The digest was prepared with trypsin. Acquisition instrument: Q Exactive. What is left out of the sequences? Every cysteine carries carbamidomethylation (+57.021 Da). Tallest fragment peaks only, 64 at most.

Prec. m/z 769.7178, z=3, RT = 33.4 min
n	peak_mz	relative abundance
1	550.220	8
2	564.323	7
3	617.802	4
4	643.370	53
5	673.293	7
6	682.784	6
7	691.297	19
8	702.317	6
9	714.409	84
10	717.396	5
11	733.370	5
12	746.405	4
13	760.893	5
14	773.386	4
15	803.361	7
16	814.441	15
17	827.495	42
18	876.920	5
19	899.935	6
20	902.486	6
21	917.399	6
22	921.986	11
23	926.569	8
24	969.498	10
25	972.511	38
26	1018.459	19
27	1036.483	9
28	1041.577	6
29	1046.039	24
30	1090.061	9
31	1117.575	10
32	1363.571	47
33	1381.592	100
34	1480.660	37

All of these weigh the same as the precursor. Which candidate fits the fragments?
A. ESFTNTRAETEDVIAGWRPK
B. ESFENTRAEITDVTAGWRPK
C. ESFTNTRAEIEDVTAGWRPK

A. A count of matched b and y ions gives 13 for A, 4 for B and 7 for C.

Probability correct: 0.99
Fragment annotation:
| m/z | ion |
|---|---|
| 643.370 | y5+ |
| 682.784 | b12-NH3++ |
| 691.297 | b12++ |
| 714.409 | y6+ |
| 814.441 | y14++ |
| 827.495 | y7+ |
| 921.986 | y16++ |
| 926.569 | y8+ |
| 972.511 | y17++ |
| 1018.459 | b9-H2O+ |
| 1036.483 | b9+ |
| 1041.577 | y9+ |
| 1046.039 | y18++ |
| 1363.571 | b12-H2O+ |
| 1381.592 | b12+ |
| 1480.660 | b13+ |